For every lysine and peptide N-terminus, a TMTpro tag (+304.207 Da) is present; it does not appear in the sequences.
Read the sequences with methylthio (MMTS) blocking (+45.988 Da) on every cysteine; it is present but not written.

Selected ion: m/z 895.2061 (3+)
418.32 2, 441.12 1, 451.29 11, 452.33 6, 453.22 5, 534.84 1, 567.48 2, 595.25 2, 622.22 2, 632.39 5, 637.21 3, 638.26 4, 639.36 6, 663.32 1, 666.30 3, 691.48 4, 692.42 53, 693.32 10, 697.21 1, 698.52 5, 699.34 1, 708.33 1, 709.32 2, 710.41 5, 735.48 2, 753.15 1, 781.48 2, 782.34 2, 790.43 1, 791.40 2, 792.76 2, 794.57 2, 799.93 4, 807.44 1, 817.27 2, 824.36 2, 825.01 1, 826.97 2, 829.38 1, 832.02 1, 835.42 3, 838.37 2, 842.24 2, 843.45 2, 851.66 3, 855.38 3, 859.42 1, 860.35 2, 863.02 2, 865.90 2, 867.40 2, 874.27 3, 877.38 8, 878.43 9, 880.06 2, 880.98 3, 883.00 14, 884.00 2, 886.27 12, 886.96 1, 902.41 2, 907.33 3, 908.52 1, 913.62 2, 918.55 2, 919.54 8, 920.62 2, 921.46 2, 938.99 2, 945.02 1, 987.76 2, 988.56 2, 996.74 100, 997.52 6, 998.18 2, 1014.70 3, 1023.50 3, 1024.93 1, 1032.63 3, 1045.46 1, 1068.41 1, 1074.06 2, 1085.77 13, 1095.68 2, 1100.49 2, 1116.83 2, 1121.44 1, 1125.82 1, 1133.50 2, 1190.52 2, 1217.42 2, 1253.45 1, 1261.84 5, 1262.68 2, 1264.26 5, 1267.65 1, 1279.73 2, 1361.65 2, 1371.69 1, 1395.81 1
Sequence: TIIPLATAPNVQQIQVPGSK - confident
Modifications: only the fixed ones; Molecular formula: C109[13C]14H209N27[15N]4O34; Calculated monoisotopic mass: 2682.5929 Da; Mass error: +1.3 ppm; Intensity explained: 56%; Bond coverage: 10 of 19; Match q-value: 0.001; Protein: Protein lin-54 homolog (LIN54, Q6MZP7); Position in protein: 338-357
Annotation: 451.29 [y1], 595.25 [y3], 692.42 [y4], 919.54 [y6], 1032.63 [y7], 799.93 [y12++], 835.42 [y13++], 886.27 [y14++], 632.39 [b3], 1085.77 [b8], 698.52 [b11++], 883.00 [b14++], 996.74 [b16++], 1279.73 [b10-NH3], 693.32 [y4 M+1], 920.62 [y6 M+1]

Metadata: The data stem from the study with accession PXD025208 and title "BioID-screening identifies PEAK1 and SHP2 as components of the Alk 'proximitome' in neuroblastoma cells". Taxon: Homo sapiens. Experimental condition: strain: neuroblastoma cell line expressing inducible ALK-BirA*; material: cells; extract: streptavidin pull-down of biotinylated proteins. Protease for the digest: trypsin. Fragmentation by CID; spectra measured on Orbitrap Fusion Lumos. Low-resolution MS/MS; allow 0.5 m/z on fragment masses.